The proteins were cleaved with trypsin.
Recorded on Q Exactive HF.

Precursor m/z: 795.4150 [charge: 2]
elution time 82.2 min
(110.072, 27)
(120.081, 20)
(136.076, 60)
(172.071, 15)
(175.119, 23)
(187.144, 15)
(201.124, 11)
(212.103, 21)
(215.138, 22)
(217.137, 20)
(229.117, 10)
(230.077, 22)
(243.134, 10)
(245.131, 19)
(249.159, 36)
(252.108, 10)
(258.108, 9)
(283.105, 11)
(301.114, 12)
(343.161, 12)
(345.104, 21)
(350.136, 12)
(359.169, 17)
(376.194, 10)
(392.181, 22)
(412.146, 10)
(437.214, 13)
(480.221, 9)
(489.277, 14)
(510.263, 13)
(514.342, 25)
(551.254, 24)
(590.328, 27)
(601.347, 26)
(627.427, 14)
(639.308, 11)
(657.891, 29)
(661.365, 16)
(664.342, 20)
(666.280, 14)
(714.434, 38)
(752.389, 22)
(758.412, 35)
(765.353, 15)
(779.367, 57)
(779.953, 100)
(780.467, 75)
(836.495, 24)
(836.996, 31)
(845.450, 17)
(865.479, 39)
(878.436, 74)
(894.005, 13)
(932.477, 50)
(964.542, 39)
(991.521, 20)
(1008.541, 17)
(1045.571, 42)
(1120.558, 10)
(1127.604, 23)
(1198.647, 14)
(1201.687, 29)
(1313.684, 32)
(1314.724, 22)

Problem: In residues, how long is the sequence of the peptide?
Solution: 13 residues in total.

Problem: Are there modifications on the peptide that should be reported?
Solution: No, none to report.

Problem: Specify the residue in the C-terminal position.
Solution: The residue is arginine (R).

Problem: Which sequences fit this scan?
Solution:
1) YLDAYVLLEYTAR (99%)

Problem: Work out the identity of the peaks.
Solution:
136.076  Y immonium
175.119  y1
249.159  a2
350.136  internal DAY
392.181  b3
510.263  y4
639.308  y5
752.389  y6
865.479  y7
964.542  y8
1127.604  y9
1198.647  y10
1313.684  y11

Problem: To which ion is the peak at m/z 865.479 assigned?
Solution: The peak at m/z 865.479 belongs to y7, i.e. the last 7 residues (LLEYTAR), charge 1+.

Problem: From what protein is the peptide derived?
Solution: Nephrocystin 3-like N-terminal domain-containing protein (ASPBRDRAFT_162737, A0A1L9U5M6), residues 663 to 675.

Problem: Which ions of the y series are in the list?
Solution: y1, y4, y5, y6, y7, y8, y9, y10 and y11.